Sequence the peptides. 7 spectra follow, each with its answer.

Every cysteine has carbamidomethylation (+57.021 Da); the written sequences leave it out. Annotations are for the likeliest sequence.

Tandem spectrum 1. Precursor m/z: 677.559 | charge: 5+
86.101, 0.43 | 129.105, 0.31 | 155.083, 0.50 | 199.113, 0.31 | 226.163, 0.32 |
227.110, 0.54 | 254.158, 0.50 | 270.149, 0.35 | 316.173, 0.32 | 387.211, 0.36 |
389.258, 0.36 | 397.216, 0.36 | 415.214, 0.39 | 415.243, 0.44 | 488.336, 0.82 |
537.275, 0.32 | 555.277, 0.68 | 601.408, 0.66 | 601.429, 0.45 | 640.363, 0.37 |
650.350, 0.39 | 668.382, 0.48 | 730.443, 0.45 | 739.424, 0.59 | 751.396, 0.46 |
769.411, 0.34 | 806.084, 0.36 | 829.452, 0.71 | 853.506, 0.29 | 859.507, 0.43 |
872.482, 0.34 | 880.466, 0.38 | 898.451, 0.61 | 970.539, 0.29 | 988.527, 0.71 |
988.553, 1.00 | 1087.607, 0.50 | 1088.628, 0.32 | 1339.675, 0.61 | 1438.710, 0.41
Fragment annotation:
389.258,y3 +TLR
601.408,y5 +IV
730.443,y6 +E
988.527,y8 +EE
1087.607,y9 +V
829.452,y21^3
270.149,b3 +TPA
555.277,b6 +VEG
769.411,b8 +LT
898.451,b9 +E
970.539,y8-H2O
537.275,b6-H2O
650.350,b7-H2O
751.396,b8-H2O
Potential peptides:
1) TPAVEGLTEAEEEELRAELTKVEEEIVTLR: 90%
Intensity explained: 37%
Residues whose order the peaks leave open: T1-A3, V4-G6, L7-T8, A10-K21, I26-V27, T28-R30

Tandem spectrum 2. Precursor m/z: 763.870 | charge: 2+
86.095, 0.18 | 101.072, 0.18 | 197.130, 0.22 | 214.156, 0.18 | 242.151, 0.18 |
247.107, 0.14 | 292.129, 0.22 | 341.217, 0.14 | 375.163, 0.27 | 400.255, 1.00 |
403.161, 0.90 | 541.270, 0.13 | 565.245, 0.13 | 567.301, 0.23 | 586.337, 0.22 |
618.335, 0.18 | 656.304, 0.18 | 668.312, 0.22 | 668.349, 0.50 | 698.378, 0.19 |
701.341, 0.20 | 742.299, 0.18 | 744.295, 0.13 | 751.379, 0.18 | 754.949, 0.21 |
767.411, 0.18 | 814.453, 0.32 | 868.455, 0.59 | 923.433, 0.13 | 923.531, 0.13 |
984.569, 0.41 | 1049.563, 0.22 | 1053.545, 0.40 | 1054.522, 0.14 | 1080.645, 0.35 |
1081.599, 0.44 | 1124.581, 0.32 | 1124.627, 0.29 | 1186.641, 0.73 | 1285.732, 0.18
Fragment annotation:
567.301,y4
668.349,y5 +T
767.411,y6 +V
868.455,y7 +T
1053.545,y9 +GQ
1124.581,y10 +A
403.161,b3 +[Gln->pyro-Glu]-QYQ
247.107,a2
375.163,a3
86.095,imm L/I
101.072,imm Q
Potential peptides:
1) [Gln->pyro-Glu]-QYQAGQTVTCFLK: 90%
Intensity explained: 34%
Residues whose order the peaks leave open: Q1-Q3, G5-Q6, C10-K13

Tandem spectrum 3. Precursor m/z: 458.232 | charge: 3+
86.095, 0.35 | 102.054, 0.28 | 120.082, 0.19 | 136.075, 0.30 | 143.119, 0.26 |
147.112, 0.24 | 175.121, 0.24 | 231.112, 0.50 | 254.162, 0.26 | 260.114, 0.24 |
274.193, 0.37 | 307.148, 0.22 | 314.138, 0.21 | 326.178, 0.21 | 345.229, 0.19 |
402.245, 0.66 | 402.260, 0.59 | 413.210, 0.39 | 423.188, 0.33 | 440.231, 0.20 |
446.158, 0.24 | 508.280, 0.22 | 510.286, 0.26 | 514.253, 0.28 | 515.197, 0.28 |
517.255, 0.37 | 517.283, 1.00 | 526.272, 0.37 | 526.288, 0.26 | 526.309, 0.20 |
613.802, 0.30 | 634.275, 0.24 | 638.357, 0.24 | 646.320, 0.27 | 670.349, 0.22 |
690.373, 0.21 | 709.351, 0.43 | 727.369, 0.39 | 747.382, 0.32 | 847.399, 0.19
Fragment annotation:
175.121,y1 +R
274.193,y2 +V
345.229,y3 +A
402.245,y4 +G
517.283,y5 +D
646.320,y6 +E
847.399,y9 +SGG
314.138,b3 +SPE
413.210,b4 +V
526.288,b5 +L
670.349,b7 +SG
727.369,b8 +G
508.280,b5-H2O
709.351,b8-H2O
326.178,internal-PEV
86.095,imm L/I
Potential peptides:
1) SPEVLSGGEDGAVR: 90%
Intensity explained: 45%
Residues whose order the peaks leave open: S1-E3, S6-G7

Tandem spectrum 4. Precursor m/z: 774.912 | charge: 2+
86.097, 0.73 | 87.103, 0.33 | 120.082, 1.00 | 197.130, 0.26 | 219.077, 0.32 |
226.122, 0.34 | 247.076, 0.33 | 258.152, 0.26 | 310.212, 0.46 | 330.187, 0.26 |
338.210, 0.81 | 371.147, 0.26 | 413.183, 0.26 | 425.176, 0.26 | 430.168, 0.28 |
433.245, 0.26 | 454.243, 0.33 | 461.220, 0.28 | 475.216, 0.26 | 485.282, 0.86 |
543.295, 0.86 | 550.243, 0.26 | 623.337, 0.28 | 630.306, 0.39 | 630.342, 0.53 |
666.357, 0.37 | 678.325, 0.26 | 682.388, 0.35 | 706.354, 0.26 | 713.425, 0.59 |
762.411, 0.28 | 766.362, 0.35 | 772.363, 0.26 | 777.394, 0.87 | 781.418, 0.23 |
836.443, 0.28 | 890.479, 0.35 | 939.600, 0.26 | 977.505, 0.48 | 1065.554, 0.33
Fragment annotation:
543.295,y5
777.394,y7 +FS
890.479,y8 +L
977.505,y9 +S
338.210,b3 +[Gln->pyro-Glu]-QII
485.282,b4 +F
197.130,a2
310.212,a3
226.122,internal-PQ
86.097,imm L/I
120.082,imm F
Potential peptides:
1) [Gln->pyro-Glu]-QIIFSSLFSPQGNK: 90%
Intensity explained: 44%
Residues whose order the peaks leave open: Q1-I3, F8-S9, P10-K14

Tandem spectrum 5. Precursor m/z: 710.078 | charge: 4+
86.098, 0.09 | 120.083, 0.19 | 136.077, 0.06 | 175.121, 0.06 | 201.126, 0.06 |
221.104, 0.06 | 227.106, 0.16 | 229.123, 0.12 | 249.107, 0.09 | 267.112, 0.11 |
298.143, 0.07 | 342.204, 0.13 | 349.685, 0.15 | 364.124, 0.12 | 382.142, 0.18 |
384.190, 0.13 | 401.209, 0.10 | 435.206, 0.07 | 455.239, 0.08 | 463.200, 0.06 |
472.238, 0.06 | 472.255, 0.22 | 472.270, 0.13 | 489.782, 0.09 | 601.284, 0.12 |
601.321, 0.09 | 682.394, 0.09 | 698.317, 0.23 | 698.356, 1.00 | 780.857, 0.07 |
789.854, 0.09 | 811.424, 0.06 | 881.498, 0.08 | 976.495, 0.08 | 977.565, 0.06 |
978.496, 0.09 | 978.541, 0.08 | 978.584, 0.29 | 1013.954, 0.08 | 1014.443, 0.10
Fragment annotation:
175.121,y1 +R
401.209,y3 +PE
472.255,y4 +A
601.284,y5 +E
698.356,y6 +P
349.685,y6^2
811.424,y7 +I
267.112,b2 +EH
382.142,b3 +D
789.854,b13^2
1013.954,b17^2
384.190,y3-NH3
364.124,b3-H2O
463.200,b4-H2O
780.857,b13-H2O^2
227.106,internal-PE
298.143,internal-PEA
86.098,imm L/I
120.083,imm F
136.077,imm Y
Potential peptides:
1) EHDVKKEDGTFYEFGEDIPEAPER: 90%
Intensity explained: 60%
Residues whose order the peaks leave open: E1-H2, V4-E13, F14-D17, P22-E23

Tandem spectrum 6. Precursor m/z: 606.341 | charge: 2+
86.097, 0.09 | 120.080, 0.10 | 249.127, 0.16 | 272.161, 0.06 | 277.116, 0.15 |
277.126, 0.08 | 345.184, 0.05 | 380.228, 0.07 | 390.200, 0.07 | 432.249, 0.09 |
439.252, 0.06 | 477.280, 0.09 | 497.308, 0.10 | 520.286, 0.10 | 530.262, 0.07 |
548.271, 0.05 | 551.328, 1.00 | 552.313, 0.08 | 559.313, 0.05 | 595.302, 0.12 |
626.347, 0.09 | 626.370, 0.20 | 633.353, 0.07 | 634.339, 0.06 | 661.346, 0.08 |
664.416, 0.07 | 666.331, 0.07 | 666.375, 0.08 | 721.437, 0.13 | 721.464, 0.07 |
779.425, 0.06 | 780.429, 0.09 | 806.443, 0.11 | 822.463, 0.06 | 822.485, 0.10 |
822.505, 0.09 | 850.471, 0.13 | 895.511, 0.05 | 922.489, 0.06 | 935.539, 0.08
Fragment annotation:
432.249,y4
272.161,b3 +ALS
520.286,b5 +TF
633.353,b6 +L
780.429,b7 +F
822.463,y7-NH3
86.097,imm L/I
120.080,imm F
Potential peptides:
1) ALSTFLFGSIR: 90%
Intensity explained: 15%
Residues whose order the peaks leave open: A1-S3, T4-F5, G8-R11

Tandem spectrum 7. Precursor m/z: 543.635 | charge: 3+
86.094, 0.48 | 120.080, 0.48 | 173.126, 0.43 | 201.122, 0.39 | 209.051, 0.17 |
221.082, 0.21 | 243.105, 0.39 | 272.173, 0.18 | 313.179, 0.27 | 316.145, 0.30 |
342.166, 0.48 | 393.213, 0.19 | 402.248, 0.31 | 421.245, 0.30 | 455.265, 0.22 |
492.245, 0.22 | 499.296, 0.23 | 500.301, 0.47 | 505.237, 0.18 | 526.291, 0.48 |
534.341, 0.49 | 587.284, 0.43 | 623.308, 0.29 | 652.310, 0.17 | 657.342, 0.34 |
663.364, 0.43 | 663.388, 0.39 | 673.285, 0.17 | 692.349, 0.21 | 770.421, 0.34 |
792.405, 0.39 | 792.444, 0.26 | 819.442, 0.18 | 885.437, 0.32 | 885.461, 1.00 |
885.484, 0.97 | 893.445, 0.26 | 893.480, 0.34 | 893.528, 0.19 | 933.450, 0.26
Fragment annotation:
534.341,y4
663.388,y5 +E
792.444,y6 +E
893.480,y7 +T
243.105,b2 +NQ
455.265,b4 +VI
526.291,b5 +A
120.080,imm F
Potential peptides:
1) NQVIAPLTEELVFR: 90%
Intensity explained: 22%
Residues whose order the peaks leave open: N1-Q2, V3-I4, P6-L7, L11-R14

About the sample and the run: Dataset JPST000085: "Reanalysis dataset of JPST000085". Derived from Homo sapiens. Deep single-shot proteome profiling of a human induced pluripotent stem cell line using a two-meter monolithic silica C18 capillary column without prefractionation. There are no experimental groups; runs appear to be repeated analyses of three samples. iPSC (585A1) protein digest analysed without prefractionation on a 2-m monolithic silica C18 capillary column, TripleTOF 5600; searched with ProteinPilot, X!Tandem and Comet against UniProt/Swiss-Prot human, 1% FDR. The digesting enzyme was trypsin. MS used: TripleTOF 5600.